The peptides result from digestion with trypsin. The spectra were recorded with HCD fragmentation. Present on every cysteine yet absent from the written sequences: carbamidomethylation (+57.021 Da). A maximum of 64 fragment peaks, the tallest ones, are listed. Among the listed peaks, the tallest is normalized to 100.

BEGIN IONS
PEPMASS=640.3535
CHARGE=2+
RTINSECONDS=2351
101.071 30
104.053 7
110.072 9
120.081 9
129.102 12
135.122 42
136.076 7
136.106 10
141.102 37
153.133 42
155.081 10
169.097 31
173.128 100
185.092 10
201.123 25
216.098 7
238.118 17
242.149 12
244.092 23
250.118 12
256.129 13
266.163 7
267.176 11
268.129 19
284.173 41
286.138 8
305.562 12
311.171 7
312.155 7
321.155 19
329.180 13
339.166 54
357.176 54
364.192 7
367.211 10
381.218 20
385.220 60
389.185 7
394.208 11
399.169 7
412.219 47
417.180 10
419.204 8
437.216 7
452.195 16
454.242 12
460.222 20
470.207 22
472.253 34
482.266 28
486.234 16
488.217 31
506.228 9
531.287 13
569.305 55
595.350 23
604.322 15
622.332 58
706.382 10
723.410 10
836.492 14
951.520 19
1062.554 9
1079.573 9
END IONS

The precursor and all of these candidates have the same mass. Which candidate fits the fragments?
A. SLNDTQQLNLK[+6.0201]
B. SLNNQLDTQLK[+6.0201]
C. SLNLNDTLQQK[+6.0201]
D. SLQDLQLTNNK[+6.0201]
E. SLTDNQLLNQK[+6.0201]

Option: D; peptide: SLQDLQLTNNK[+6.0201].

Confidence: confident
Peak identities: 153.133 -> y1, 267.176 -> y2, 381.218 -> y3, 482.266 -> y4, 595.350 -> y5, 723.410 -> y6, 836.492 -> y7, 951.520 -> y8, 1079.573 -> y9, 201.123 -> b2, 329.180 -> b3, 135.122 -> y1-H2O, 136.106 -> y1-NH3, 364.192 -> y3-NH3, 706.382 -> y6-NH3, 1062.554 -> y9-NH3, 531.287 -> y9-H2O^2, 311.171 -> b3-H2O, 312.155 -> b3-NH3, 173.128 -> a2, 357.176 -> internal-LQD, 101.071 -> immonium Q